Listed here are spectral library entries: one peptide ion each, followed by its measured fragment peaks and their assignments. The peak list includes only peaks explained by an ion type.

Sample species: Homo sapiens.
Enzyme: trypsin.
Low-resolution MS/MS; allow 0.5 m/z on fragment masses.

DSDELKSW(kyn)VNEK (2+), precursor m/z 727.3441
[390.07,201][y3] [429.16,122][b4-H2O] [447.17,138][b4] [504.32,241][y8++] [532.30,145][a5]
[560.10,281][b5] [626.21,121][y10++] [670.02,969][y11++] [718.07,696][prec-H2O++] [766.40,999][y6]
[767.40,330][y6 isotope] [894.45,796][y7] [895.53,439][y7 isotope] [965.45,202][b8] [1007.55,349][y8]
[1064.35,126][b9] [1178.58,109][b10]
ID confidence: fairly high, 90%